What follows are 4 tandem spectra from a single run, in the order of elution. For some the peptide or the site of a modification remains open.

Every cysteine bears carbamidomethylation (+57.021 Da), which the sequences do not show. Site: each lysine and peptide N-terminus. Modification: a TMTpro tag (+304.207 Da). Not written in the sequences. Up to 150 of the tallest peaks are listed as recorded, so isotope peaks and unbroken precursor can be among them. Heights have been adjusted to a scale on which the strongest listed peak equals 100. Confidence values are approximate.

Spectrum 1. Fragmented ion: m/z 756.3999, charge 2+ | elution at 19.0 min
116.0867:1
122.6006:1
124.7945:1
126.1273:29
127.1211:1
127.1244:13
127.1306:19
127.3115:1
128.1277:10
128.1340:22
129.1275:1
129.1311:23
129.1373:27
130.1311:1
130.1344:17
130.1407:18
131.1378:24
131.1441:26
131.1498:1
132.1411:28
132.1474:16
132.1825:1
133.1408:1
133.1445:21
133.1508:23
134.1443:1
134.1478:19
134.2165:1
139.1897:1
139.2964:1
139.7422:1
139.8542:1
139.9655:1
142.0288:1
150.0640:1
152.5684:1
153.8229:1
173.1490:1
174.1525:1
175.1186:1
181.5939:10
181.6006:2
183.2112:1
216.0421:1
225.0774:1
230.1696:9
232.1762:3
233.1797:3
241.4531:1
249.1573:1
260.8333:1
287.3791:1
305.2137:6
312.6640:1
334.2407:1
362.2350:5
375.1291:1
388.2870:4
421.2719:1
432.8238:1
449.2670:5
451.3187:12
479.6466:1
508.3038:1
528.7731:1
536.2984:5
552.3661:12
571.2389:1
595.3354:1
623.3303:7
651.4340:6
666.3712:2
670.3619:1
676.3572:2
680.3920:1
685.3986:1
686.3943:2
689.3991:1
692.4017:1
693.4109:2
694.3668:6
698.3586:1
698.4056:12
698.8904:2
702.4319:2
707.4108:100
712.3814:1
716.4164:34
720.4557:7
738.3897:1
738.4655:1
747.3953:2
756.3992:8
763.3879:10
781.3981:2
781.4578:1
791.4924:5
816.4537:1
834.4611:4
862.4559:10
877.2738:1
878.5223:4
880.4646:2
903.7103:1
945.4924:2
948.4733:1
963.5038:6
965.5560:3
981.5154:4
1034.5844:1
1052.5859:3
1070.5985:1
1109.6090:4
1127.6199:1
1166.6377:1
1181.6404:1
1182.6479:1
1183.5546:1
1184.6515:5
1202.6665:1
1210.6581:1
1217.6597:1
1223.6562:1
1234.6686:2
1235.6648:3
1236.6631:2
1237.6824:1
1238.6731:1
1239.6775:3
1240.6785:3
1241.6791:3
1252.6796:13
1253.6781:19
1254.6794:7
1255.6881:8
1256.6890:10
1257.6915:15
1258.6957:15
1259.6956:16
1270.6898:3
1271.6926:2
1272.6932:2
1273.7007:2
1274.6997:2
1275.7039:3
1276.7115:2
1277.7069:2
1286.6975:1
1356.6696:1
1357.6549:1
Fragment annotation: 126.1273 -> reporter ion; 127.1211 -> reporter ion; 127.1244 -> reporter ion; 127.1306 -> reporter ion; 128.1277 -> reporter ion; 128.1340 -> reporter ion; 129.1275 -> reporter ion; 129.1311 -> reporter ion; 129.1373 -> reporter ion; 130.1311 -> reporter ion; 130.1344 -> reporter ion; 130.1407 -> reporter ion; 131.1378 -> reporter ion; 131.1441 -> reporter ion; 131.1498 -> reporter ion; 132.1411 -> reporter ion; 132.1474 -> reporter ion; 133.1408 -> reporter ion; 133.1445 -> reporter ion; 133.1508 -> reporter ion; 134.1443 -> reporter ion; 134.1478 -> reporter ion; 305.2137 -> tag ion; 334.2407 -> a(1); 362.2350 -> b(1); 421.2719 -> a(2); 449.2670 -> b(2); 451.3187 -> y(1); 508.3038 -> a(3); 536.2984 -> b(3); 552.3661 -> y(2); 595.3354 -> a(4); 623.3303 -> b(4); 651.4340 -> y(3); 666.3712 -> a(5); 676.3572 -> b(5)-H2O; 694.3668 -> b(5); 707.4108 -> precursor-H3PO4++; 720.4557 -> y(4)-H3PO4; 747.3953 -> precursor-H2O++; 756.3992 -> precursor++; 763.3879 -> b(6)-H3PO4; 791.4924 -> y(5)-H3PO4; 862.4559 -> b(7)-H3PO4; 878.5223 -> y(6)-H3PO4; 963.5038 -> b(8)-H3PO4; 965.5560 -> y(7)-H3PO4; 1052.5859 -> y(8)-H3PO4
Possible peptides:
  GSSSAS[+79.9663]VTK | confident, 98%

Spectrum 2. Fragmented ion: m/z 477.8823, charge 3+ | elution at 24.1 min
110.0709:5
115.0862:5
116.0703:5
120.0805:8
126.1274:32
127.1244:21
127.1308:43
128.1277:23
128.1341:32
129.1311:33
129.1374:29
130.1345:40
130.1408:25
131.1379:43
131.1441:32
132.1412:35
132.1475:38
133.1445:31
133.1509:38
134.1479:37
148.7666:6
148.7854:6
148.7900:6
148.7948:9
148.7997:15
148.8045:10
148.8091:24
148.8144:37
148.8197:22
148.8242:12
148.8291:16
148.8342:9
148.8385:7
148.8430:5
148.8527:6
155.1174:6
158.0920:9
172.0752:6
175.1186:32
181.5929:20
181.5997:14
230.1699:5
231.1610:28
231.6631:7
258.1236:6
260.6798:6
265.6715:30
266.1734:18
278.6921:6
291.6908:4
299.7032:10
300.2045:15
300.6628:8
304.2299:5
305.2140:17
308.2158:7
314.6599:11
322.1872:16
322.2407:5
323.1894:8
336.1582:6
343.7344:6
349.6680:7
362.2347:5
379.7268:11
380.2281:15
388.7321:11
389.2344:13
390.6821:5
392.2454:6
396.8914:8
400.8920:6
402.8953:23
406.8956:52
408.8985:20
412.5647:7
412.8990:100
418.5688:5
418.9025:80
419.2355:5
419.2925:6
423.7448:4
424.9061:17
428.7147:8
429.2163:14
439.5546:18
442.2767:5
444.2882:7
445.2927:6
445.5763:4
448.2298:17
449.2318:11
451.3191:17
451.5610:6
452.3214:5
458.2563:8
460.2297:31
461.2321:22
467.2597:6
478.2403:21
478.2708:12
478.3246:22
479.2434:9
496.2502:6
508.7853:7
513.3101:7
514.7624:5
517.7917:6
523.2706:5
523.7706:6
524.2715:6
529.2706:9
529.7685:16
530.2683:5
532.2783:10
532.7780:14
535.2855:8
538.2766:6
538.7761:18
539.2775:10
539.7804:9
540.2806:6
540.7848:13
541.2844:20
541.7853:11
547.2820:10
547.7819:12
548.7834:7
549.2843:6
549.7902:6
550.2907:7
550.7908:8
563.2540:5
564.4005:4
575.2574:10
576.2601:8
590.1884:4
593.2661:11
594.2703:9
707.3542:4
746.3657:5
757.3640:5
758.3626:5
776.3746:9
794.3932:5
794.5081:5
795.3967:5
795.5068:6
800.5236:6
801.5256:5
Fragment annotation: 120.0805 -> imm. F; 126.1274 -> reporter ion; 127.1244 -> reporter ion; 127.1308 -> reporter ion; 128.1277 -> reporter ion; 128.1341 -> reporter ion; 129.1311 -> reporter ion; 129.1374 -> reporter ion; 130.1345 -> reporter ion; 130.1408 -> reporter ion; 131.1379 -> reporter ion; 131.1441 -> reporter ion; 132.1412 -> reporter ion; 132.1475 -> reporter ion; 133.1445 -> reporter ion; 133.1509 -> reporter ion; 134.1479 -> reporter ion; 158.0920 -> y(1)-NH3; 175.1186 -> y(1); 231.1610 -> b(1)++; 231.6631 -> b(1)++ iso1; 265.6715 -> b(2)-H3PO4++; 266.1734 -> b(2)-H3PO4++ iso1; 305.2140 -> tag ion; 314.6599 -> b(2)++; 322.1872 -> y(2); 323.1894 -> y(2) iso1; 379.7268 -> b(4)-H3PO4++; 428.7147 -> b(4)++; 593.2661 -> y(5)-H3PO4
Possible peptides:
  RS[+79.9663]IDSS[+79.9663]FR | possible, 50%
  RS[+79.9663]IDS[+79.9663]SFR | possible, 40%
The site of the modification is ambiguous.

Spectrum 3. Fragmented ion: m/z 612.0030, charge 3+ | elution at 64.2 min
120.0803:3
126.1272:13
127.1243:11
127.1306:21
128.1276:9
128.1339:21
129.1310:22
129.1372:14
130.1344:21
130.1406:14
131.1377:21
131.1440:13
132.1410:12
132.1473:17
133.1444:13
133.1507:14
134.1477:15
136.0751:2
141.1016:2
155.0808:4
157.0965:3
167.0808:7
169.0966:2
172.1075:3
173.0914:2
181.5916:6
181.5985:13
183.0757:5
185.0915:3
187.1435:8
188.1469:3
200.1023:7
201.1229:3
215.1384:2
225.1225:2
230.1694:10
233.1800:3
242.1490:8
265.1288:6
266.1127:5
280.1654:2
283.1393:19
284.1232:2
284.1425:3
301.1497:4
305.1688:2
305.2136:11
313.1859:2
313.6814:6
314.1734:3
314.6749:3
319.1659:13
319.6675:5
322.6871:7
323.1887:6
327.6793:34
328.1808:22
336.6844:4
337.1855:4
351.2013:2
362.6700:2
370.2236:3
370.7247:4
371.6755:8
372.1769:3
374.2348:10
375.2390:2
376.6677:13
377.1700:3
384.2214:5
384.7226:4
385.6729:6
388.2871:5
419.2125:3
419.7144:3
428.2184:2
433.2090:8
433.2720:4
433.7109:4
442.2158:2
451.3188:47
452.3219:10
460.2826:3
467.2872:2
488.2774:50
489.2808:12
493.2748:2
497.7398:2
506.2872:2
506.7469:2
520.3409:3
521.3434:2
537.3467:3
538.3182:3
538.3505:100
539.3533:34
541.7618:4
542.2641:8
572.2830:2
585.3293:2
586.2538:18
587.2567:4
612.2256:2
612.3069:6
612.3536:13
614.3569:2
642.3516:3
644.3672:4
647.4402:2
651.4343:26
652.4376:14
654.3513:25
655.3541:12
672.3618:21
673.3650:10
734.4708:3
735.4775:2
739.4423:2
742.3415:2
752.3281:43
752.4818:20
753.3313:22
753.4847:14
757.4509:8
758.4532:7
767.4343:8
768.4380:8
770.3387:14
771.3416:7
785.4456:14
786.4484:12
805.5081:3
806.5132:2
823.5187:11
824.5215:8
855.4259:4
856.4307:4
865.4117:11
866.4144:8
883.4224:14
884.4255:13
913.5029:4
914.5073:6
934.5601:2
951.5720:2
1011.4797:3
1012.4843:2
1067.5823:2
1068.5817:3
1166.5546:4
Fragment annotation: 126.1272 -> reporter ion; 127.1243 -> reporter ion; 127.1306 -> reporter ion; 128.1276 -> reporter ion; 128.1339 -> reporter ion; 129.1310 -> reporter ion; 129.1372 -> reporter ion; 130.1344 -> reporter ion; 130.1406 -> reporter ion; 131.1377 -> reporter ion; 131.1440 -> reporter ion; 132.1410 -> reporter ion; 132.1473 -> reporter ion; 133.1444 -> reporter ion; 133.1507 -> reporter ion; 134.1477 -> reporter ion; 155.0808 -> int(AT-H2O); 157.0965 -> int(PS-CO); 167.0808 -> int(PS-H2O); 172.1075 -> int(QA-CO); 173.0914 -> int(AT); 185.0915 -> int(PS); 187.1435 -> int(TL-CO); 188.1469 -> int(TL-CO) iso1; 200.1023 -> int(QA); 201.1229 -> int(SI); 215.1384 -> int(TL); 242.1490 -> int(IQ); 283.1393 -> int(QAT-H2O); 284.1425 -> int(QAT-H2O) iso1; 301.1497 -> int(QAT); 305.2136 -> tag ion; 313.1859 -> int(IQA); 451.3188 -> y(1); 452.3219 -> y(1) iso1; 467.2872 -> y(6)-H2O++; 488.2774 -> b(2)-H3PO4; 489.2808 -> b(2)-H3PO4 iso1; 520.3409 -> y(2)-H2O; 538.3505 -> y(2); 539.3533 -> y(2) iso1; 585.3293 -> b(3)-H3PO4; 586.2538 -> b(2); 587.2567 -> b(2) iso1; 651.4343 -> y(3); 652.4376 -> y(3) iso1; 672.3618 -> b(4)-H3PO4; 673.3650 -> b(4)-H3PO4 iso1; 734.4708 -> y(4)-H2O; 735.4775 -> y(4)-H2O iso1; 742.3415 -> a(4); 752.3281 -> b(4)-H2O; 752.4818 -> y(4); 753.3313 -> b(4)-H2O iso1; 753.4847 -> y(4) iso1; 770.3387 -> b(4); 771.3416 -> b(4) iso1; 785.4456 -> b(5)-H3PO4; 786.4484 -> b(5)-H3PO4 iso1; 805.5081 -> y(5)-H2O; 806.5132 -> y(5)-H2O iso1; 823.5187 -> y(5); 824.5215 -> y(5) iso1; 855.4259 -> a(5); 856.4307 -> a(5) iso1; 865.4117 -> b(5)-H2O; 866.4144 -> b(5)-H2O iso1; 883.4224 -> b(5); 884.4255 -> b(5) iso1; 913.5029 -> b(6)-H3PO4; 951.5720 -> y(6); 1011.4797 -> b(6); 1012.4843 -> b(6) iso1
Possible peptides:
  S[+79.9663]NPSIQATLSK | confident, 99%

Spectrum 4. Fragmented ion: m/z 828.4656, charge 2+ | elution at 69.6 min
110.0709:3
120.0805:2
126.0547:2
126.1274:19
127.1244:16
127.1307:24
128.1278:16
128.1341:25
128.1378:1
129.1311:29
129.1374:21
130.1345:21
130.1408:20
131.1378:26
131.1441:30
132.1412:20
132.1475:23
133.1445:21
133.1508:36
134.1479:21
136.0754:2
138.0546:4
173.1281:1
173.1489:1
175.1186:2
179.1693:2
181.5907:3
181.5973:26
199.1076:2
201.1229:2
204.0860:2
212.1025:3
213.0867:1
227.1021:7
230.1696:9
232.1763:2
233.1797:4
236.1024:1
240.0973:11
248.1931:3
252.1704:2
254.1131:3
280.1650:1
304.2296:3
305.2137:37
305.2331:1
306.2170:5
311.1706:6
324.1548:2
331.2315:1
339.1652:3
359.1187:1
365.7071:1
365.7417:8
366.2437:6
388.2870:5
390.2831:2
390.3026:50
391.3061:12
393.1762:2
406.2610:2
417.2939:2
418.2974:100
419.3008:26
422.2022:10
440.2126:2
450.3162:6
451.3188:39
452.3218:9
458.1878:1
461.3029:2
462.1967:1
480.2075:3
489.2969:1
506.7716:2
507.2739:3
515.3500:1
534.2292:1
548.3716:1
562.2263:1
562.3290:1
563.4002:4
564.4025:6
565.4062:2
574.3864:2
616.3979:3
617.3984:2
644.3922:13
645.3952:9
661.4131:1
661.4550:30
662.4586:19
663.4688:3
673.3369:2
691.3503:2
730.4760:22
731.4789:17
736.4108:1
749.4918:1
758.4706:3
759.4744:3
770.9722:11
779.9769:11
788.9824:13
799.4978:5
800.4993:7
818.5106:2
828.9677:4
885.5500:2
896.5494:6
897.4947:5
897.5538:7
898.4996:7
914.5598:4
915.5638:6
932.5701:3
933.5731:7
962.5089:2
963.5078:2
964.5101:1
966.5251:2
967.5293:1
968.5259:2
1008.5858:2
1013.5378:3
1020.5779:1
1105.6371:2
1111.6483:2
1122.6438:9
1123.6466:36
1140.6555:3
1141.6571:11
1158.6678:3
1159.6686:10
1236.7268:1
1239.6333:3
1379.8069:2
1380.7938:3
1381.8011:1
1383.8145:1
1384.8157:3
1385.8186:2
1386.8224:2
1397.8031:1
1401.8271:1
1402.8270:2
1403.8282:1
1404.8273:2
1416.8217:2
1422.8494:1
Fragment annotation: 126.1274 -> reporter ion; 127.1244 -> reporter ion; 127.1307 -> reporter ion; 128.1278 -> reporter ion; 128.1341 -> reporter ion; 128.1378 -> reporter ion; 129.1311 -> reporter ion; 129.1374 -> reporter ion; 130.1345 -> reporter ion; 130.1408 -> reporter ion; 131.1378 -> reporter ion; 131.1441 -> reporter ion; 132.1412 -> reporter ion; 132.1475 -> reporter ion; 133.1445 -> reporter ion; 133.1508 -> reporter ion; 134.1479 -> reporter ion; 199.1076 -> int(PE-CO); 227.1021 -> int(PE); 305.2137 -> tag ion; 306.2170 -> tag ion iso1; 324.1548 -> int(PEP); 365.7417 -> y(4)-H3PO4++; 366.2437 -> y(4)-H3PO4++ iso1; 390.3026 -> a(1); 391.3061 -> a(1) iso1; 418.2974 -> b(1); 419.3008 -> b(1) iso1; 451.3188 -> y(1); 452.3218 -> y(1) iso1; 506.7716 -> y(6)++; 515.3500 -> b(2); 562.2263 -> int(PSS[+79.9663]PI); 564.4025 -> y(2); 565.4062 -> y(2) iso1; 616.3979 -> a(3); 617.3984 -> a(3) iso1; 644.3922 -> b(3); 645.3952 -> b(3) iso1; 661.4550 -> y(3); 662.4586 -> y(3) iso1; 730.4760 -> y(4)-H3PO4; 731.4789 -> y(4)-H3PO4 iso1; 897.4947 -> b(6)-H3PO4; 914.5598 -> y(6)-H3PO4; 1140.6555 -> y(8)-H3PO4
Possible peptides:
  IPEPSS[+79.9663]PIK | confident, 98%

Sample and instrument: This one is from Mus musculus. The study asks which genetic factors drive protein phosphorylation across genetically diverse mice. Heart, kidney and liver from one male and one female mouse of each of 58 Collaborative Cross strains were profiled for proteins, phosphopeptides and transcripts. Phosphorylation QTL were mapped and mediation analysis identified kinases and other regulators. Each run is a TMT multiplex of many mice. Conditions of this sample: strain: Collaborative Cross strains (mixed in multiplex); material: heart; treatment: fasted 6 hours; extract: Fe-NTA phosphopeptide enrichment; multiplexed samples: male and female mice of 58 Collaborative Cross strains plus pooled reference. The digestion used trypsin. Peptides were fragmented with HCD.